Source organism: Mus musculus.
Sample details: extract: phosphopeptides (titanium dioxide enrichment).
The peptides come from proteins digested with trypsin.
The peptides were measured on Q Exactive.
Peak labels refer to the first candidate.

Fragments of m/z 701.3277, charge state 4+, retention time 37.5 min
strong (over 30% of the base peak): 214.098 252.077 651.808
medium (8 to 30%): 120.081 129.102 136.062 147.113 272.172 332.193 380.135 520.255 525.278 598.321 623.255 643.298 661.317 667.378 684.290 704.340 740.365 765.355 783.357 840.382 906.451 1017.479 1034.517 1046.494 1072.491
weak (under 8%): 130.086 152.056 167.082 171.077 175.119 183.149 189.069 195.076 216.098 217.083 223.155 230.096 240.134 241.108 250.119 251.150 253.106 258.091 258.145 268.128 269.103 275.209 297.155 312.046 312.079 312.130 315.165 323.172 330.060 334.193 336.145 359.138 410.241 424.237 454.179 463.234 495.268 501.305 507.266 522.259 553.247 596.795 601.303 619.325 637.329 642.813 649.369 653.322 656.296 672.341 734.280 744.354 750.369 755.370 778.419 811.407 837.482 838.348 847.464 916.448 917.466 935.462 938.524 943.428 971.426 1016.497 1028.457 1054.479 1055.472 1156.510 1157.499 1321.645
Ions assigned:
m/z 667.378: y6-98
m/z 129.102: y1-18
m/z 840.382: b14^2
m/z 147.113: y1
m/z 661.317: b11^2
m/z 765.355: y6
m/z 917.466: b8-17
m/z 130.086: y1-17
m/z 251.150: b2
m/z 619.325: b5-18
m/z 223.155: a2
m/z 424.237: b7^2
m/z 637.329: b5
m/z 596.795: b10^2
m/z 501.305: y4
m/z 847.464: b7
m/z 837.482: y8-98
m/z 275.209: y2
m/z 938.524: y9-98
m/z 334.193: y6-98^2
m/z 935.462: y8
Best candidate: HIKEEPLSEEEPC[Carbamidomethyl]TSTAVPS[Phospho]PEKK (prob. 99%)
PTMs: carbamidomethylation on C13 and phosphorylation on S20
Molecular formula: C116H189N30O46PS
Calculated monoisotopic mass: 2801.2831 Da
Error: -0.5 ppm
Matched intensity: 19%
Observed mass: 2801.282 Da
Order not fixed by the main ion series: H1-I2, K3-E5, P6-L7, S8-E10, P12-T14, S15-T16, A17-V18, P19-S20, P21-E22